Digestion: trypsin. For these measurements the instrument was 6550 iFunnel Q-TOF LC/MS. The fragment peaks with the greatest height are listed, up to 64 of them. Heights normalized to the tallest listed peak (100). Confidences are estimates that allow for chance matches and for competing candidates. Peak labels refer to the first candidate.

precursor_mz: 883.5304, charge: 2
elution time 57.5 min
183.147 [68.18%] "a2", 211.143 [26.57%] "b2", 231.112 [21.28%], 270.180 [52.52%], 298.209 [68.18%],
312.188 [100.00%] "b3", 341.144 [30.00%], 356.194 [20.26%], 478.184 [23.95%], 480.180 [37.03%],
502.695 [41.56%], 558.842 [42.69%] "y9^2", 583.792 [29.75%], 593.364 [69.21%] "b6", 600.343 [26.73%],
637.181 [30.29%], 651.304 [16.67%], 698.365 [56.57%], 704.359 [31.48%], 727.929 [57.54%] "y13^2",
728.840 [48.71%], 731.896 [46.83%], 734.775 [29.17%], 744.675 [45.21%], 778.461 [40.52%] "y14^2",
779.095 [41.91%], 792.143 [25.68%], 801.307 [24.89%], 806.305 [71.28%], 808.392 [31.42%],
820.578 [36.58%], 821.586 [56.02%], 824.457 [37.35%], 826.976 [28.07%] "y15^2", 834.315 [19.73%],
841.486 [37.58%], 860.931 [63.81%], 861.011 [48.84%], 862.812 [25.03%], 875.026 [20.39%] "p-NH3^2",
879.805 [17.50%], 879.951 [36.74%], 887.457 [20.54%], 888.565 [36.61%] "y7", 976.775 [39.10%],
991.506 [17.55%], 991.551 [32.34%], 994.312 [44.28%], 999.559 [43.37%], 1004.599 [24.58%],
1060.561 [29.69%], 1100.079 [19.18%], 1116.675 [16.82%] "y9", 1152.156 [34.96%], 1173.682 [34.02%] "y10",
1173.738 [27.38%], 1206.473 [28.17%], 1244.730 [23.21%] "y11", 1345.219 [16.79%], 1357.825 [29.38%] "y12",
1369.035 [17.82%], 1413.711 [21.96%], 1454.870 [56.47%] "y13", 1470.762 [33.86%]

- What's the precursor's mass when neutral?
  The calculation (m/z − 1.00728) × 2 returns 1765.046 Da.

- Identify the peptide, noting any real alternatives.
  LPTPIAGLDNIILFLR, 99%